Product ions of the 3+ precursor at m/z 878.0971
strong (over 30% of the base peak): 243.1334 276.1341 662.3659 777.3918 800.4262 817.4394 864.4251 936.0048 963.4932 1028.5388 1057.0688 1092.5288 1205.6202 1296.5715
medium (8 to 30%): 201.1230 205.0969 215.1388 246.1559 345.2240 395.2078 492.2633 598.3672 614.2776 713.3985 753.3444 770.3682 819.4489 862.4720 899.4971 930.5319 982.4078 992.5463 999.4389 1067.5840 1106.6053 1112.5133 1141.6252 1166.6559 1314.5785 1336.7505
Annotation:
864.4251 y8
963.4932 y9
800.4262 y8-CH4SO
662.3659 y6
1092.5288 y10
777.3918 y7
1205.6202 y11
243.1334 b2
1296.5715 b12-H2O
1028.5388 y10-CH4SO
598.3672 y6-CH4SO
899.4971 y9-CH4SO
770.3682 b7
614.2776 b5
999.4389 b9
492.2633 y4
246.1559 y2
753.3444 b7-NH3
713.3985 y7-CH4SO
215.1388 a2
1314.5785 b12
1112.5133 b10
345.2240 y3
1141.6252 y11-CH4SO
201.1230 int. SI
982.4078 b9-NH3
Potential peptides:
#1 IENQEGVDNIDSILEVSDGLM[+15.9949]VAR	firm
Elemental formula: C109H182N30O43S | Monoisotopic mass: 2631.2698 Da | Error: -0.1 ppm | Matched intensity: 71% | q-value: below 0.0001 | Source protein: Pyruvate kinase (BATR1942_12375, A0ABM5M011) | Protein's organism: Bacillus atrophaeus
Probable second peptide in the scan: FGAFVEIFSGKDGLVHISELALER/3 at m/z 878.81, with b2 205.0969, b3 276.1341, y7 817.4394, y8 930.5319, y9 1067.5840, y10 1166.6559, y12 1336.7505

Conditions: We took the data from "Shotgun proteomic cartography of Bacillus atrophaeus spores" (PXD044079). The sample was sourced from Bacillus atrophaeus ATCC 9372. The sample: strain: ATCC 9372; material: spores; extract: SDS-PAGE single band, trypsin digest. Proteins were proteolysed with trypsin. The instrument used was Q Exactive HF.